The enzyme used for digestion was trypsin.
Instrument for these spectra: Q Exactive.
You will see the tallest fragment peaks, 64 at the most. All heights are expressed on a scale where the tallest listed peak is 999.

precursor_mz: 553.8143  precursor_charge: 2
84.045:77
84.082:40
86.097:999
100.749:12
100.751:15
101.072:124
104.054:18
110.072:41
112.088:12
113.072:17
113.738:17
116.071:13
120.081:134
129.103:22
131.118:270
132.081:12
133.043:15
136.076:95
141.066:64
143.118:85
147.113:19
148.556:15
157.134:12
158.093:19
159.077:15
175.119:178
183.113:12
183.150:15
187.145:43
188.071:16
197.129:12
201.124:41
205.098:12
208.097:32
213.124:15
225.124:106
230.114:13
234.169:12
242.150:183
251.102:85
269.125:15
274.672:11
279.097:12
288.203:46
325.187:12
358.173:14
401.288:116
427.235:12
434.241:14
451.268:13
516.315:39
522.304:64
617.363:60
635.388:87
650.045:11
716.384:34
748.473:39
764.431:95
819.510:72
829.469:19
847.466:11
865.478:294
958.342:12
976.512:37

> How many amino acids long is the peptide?
Residue count: 9.

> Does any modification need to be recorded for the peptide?
No reportable modification.

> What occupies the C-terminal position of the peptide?
Arginine (R).

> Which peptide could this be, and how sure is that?
LQTELSFLR 0.99

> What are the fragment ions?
[(86.097, "imm(L/I)"), (865.478, "y7"), (242.150, "b2"), (175.119, "y1"), (120.081, "imm(F)"), (101.072, "imm(Q)"), (225.124, "b2-17"), (764.431, "y6"), (635.388, "y5"), (84.045, "imm(E-18)"), (522.304, "y4"), (288.203, "y2"), (201.124, "internal-LS"), (976.512, "y8-17"), (158.093, "y1-17"), (230.114, "internal-QT"), (325.187, "b3-18"), (183.113, "internal-LS-18"), (112.088, "imm(R-17)"), (847.466, "y7-18")]

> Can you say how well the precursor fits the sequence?
That is an error of +0.8 ppm, since the calculated m/z is 553.8139.